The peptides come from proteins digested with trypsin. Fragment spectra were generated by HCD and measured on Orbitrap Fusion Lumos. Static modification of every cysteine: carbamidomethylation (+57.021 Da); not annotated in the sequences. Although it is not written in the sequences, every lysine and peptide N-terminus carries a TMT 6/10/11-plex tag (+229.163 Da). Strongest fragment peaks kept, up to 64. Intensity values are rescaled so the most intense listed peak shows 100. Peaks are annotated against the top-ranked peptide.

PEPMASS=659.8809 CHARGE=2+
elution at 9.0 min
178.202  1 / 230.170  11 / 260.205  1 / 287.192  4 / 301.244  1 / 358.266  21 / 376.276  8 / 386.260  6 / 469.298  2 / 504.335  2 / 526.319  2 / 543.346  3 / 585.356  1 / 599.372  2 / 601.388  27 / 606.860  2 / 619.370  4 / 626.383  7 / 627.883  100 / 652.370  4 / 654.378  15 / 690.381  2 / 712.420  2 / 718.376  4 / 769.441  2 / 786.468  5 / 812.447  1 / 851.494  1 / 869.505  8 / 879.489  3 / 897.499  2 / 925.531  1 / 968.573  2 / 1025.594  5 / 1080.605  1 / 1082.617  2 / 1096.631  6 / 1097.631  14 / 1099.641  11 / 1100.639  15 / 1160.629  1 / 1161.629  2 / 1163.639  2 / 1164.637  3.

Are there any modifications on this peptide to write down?
Modified: yes (oxidation on M3).

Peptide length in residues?
Residues: 8.

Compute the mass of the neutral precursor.
Taking the proton mass 1.00728 off the m/z and then multiplying by 2 gives 1317.747 Da.

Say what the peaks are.
376.28 = y1, 504.34 = y2, 601.39 = y3, 786.47 = y5, 287.19 = b1, 386.26 = b2, 718.38 = b5, 712.42 = y4-17, 769.44 = y5-17, 869.51 = y6-64, 968.57 = y7-64, 469.30 = b3-64, 526.32 = b4-64, 654.38 = b5-64, 879.49 = b7-64, 358.27 = a2, 690.38 = a5, 627.88 = precursor-64^2+, 230.17 = whole tag

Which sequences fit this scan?
GVM[+15.9949]GQPQK 0.99

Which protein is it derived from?
Apolipoprotein A-V (Apoa5, Q8C7G5), residues 36 to 43.

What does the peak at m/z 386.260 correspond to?
The peak at m/z 386.260 belongs to b2, i.e. the first 2 residues (GV), charge 1+.

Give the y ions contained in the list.
y1, y2, y3 and y5.